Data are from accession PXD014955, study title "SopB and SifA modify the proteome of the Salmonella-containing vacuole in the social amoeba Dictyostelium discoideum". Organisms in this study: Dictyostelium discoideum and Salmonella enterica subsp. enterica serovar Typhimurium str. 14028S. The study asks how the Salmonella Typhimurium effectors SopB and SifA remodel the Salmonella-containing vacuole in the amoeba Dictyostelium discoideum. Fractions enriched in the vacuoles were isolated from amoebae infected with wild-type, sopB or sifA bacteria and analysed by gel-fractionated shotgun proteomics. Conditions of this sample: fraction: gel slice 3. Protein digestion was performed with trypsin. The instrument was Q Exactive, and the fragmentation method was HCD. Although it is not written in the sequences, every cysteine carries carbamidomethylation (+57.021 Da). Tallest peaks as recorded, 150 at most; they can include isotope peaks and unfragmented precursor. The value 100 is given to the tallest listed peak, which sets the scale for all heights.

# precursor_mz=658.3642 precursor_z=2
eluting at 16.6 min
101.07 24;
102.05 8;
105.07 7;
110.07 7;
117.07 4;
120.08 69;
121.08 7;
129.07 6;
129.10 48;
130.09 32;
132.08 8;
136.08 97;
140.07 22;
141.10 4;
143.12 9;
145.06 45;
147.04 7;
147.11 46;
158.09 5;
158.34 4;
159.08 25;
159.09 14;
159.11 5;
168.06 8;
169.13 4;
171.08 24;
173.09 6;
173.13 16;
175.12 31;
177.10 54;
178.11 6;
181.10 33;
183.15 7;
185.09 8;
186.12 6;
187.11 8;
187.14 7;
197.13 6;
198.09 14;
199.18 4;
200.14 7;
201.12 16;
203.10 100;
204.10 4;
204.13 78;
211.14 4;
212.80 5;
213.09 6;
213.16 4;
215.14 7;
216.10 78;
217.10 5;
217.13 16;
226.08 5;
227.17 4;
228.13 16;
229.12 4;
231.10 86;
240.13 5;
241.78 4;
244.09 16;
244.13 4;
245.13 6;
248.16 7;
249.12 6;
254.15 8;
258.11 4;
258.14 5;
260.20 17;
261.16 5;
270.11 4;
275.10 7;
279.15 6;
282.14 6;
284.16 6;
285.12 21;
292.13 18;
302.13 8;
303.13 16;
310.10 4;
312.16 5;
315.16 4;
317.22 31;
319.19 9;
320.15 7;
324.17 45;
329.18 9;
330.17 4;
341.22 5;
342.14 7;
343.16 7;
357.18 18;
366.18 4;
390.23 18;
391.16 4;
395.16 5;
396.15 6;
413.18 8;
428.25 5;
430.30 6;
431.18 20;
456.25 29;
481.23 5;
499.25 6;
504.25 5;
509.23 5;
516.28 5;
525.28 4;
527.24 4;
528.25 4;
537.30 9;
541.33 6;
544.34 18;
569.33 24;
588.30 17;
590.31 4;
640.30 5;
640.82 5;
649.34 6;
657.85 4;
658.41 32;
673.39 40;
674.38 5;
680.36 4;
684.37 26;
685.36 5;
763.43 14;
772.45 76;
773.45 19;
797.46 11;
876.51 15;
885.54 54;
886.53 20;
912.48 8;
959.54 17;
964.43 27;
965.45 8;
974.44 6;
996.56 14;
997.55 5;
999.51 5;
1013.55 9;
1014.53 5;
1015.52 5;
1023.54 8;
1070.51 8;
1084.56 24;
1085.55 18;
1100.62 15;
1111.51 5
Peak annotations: 216.10 is b3, 204.13 is y2, 772.45 is y7, 885.54 is y8, 129.10 is y1-H2O, 147.11 is y1, 145.06 is b2, 673.39 is y6, 130.09 is y1-NH3, 317.22 is y3, 456.25 is internal IVEN, 101.07 is immonium Q, 285.12 is b4-H2O, 431.18 is b5, 544.34 is y5, 357.18 is internal ENL, 303.13 is b4, 1100.62 is y10, 198.09 is b3-H2O, 996.56 is y9-NH3, 329.18 is internal SQI, 413.18 is b5-H2O, 102.05 is immonium E, 187.11 is y2-NH3, 343.16 is internal VEN, 186.12 is y2-H2O, 430.30 is y4, 217.10 is b3 13C, 999.51 is b10, 674.38 is y6 13C, 341.22 is internal QIV, 117.07 is a2, 527.24 is b6-NH3
Suggested sequence: SGASQIVENLIGK, probability 0.99
Chemical formula: C56H98N16O20; Cleavages seen: 11 of 12; Residues the ladder does not order: S1-G2